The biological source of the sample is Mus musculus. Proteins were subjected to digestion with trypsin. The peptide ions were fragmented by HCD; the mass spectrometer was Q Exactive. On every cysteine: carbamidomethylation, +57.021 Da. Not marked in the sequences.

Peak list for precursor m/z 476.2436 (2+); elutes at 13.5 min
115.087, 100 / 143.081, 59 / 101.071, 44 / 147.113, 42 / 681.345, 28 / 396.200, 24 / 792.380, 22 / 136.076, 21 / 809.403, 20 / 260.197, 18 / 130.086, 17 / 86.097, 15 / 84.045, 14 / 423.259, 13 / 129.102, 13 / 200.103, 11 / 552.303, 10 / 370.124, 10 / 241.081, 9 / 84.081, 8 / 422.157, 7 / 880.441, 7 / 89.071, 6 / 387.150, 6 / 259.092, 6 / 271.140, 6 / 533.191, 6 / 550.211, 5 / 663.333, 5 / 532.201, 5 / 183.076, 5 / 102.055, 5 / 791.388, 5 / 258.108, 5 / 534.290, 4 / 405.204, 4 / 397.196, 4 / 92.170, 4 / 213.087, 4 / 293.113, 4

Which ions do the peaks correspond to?
y1 = 147.113, y2 = 260.197, y3 = 423.259, y4 = 552.303, y5 = 681.345, y6 = 809.403, y6^2 = 405.204, y7 = 880.441, b2 = 143.081, b3 = 271.140, y1-H2O = 129.102, y1-NH3 = 130.086, y4-H2O = 534.290, y5-H2O = 663.333, y6-H2O = 791.388, y6-NH3 = 792.380, y6-H2O^2 = 396.200, a2 = 115.087, internal AQ = 200.103, internal EE-H2O = 241.081, internal QE = 258.108, internal EE = 259.092, internal EY = 293.113, internal QEE = 387.150, internal EEY = 422.157, internal QEEY = 550.211, E-H2O immonium = 84.045, K-NH3 immonium = 84.081, L/I immonium = 86.097, Q immonium = 101.071, E immonium = 102.055, Y immonium = 136.076

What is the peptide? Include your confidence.
AAQEEYIK (99%)

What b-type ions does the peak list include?
b2 and b3.

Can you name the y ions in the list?
y1, y2, y3, y4, y5, y6 and y7.